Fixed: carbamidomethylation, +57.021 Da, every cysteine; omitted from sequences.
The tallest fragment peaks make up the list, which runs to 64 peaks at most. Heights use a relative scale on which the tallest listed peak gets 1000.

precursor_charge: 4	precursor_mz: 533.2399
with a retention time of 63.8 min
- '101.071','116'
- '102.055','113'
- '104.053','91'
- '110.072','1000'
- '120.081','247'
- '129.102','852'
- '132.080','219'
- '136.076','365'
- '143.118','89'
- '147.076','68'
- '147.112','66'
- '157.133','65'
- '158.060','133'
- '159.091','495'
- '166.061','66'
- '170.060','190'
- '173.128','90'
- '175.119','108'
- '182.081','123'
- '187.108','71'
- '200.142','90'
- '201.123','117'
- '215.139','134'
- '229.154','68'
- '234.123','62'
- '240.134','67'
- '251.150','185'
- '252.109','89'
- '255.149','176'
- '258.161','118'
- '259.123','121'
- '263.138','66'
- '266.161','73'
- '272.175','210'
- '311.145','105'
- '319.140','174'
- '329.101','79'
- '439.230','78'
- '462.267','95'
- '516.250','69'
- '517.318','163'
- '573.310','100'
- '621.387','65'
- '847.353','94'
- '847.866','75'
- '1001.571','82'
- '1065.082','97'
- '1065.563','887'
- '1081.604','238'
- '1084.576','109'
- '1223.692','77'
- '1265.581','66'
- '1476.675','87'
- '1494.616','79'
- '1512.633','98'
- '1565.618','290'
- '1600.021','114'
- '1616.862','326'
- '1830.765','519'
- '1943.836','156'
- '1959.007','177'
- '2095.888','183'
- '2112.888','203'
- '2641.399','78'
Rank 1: WLHKGESQRCPNCGTHY
Probability correct: 90%
Molecular formula: C90H132N30O27S2 | Monoisotopic mass: 2128.9320 Da | Intensity explained: 34% | Precursor neutral mass: 2128.930 Da | Order taken from the database: G5-T15
Interpreted peaks:
mz,ion
182.081,y1+
319.140,y2+
1565.618,y13+
847.353,y14++
1830.765,y15+
1943.836,y16+
1265.581,b10-NH3+
1476.675,b12-NH3+
272.175,a2+
101.071,imm Q
102.055,imm E
110.072,imm H
136.076,imm Y
159.091,imm W

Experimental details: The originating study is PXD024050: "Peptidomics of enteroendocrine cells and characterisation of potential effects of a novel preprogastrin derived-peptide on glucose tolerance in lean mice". Source species: Mus musculus. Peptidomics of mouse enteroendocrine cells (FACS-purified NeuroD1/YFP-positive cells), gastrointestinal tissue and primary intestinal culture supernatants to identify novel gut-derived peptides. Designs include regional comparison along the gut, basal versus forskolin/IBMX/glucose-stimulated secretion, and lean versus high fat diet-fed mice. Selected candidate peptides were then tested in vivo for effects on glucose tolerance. No digest: the peptides were measured without adding a protease. Mass spectrometer: Q Exactive.